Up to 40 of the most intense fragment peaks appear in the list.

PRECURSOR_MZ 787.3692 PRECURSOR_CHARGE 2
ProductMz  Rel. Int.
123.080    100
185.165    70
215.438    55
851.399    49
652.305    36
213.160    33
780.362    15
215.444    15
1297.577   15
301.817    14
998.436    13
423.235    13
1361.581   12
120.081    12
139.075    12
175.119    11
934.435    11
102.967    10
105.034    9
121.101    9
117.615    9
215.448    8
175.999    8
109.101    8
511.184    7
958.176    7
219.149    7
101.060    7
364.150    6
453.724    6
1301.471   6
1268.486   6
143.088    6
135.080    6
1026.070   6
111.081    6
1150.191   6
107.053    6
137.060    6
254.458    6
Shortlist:
- VITDFM(ox)AQGGDFTR [99%]
Modifications: oxidation on M6; Formula: C68H104N18O23S; Mass error: -0.3 ppm; Explained intensity: 47%; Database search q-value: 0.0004; Observed mass: 1572.724 Da; Order not shown by the fragments: V1-I2, T3-F5, G9-D11, F12-T13
Ions assigned: 175.12 -> y1; 423.24 -> y3; 652.31 -> y6; 780.36 -> y7; 851.40 -> y8; 998.44 -> y9; 1361.58 -> y12; 213.16 -> b2; 934.44 -> y9-64; 1297.58 -> y12-64; 185.17 -> a2; 364.15 -> int. TDF; 511.18 -> int. TDFM(ox); 120.08 -> immonium F

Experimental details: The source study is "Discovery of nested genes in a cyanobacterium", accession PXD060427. The material is from Synechocystis sp. PCC 6803. Sample conditions: strain: PCC 6803 wild type; material: cells; genotype: wild type carrying rhamnose-inducible FLAG-tagged protein plasmid; medium: CD medium, high-density cultivation; time: 24 h after rhamnose induction; extract: anti-FLAG co-immunoprecipitation eluate. For digestion, trypsin was used. Tandem mass spectra were obtained on Q Exactive HF. These are deconvoluted peaks, so an ion of higher charge, the precursor included, can appear at its 1+ m/z.